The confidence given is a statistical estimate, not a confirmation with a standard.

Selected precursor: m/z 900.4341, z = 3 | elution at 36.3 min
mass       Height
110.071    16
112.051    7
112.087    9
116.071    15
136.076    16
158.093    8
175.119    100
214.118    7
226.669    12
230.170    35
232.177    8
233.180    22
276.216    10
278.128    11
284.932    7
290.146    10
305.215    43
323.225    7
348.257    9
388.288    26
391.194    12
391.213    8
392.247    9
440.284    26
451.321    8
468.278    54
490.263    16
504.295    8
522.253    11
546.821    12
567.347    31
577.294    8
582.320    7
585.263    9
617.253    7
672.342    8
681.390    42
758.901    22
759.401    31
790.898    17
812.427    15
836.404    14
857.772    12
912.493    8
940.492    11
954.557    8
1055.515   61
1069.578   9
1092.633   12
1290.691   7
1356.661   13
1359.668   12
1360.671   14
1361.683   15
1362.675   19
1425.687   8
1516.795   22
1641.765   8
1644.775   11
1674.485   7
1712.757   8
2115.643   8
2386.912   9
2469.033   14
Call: (+304.21)-YVNMQDPEM(+15.99)DM(+15.99)K(+304.21)SVTDR, confident, 99%
Mods: a TMTpro tag on the N-terminus, oxidation on M9, oxidation on M11 and a TMTpro tag on K12; Monoisotopic mass: 2698.2898 Da; Intensity explained: 47%; Backbone bonds with an ion: 11 of 16; Stretches of unproven order: P7-K12
Assignments:
mz,ion
112.087,immonium R-NH3
136.076,immonium Y
158.093,y1-NH3
175.119,y1
214.118,internal VN
290.146,y2
305.215,whole tag
391.194,y3
440.284,a1
468.278,b1
490.263,y4
567.347,b2
577.294,y5
681.390,b3
812.427,b4
912.493,a5
940.492,b5
1055.515,b6
1092.633,y7-CH4SO

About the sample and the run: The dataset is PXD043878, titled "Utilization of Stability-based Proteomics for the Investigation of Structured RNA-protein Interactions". Sample organism: Homo sapiens. Recorded for this sample: strain: LNCaP; material: nuclear lysate. Cleavage enzyme: trypsin. Mass spectrometer: Orbitrap Exploris 480. Fragmentation method: HCD.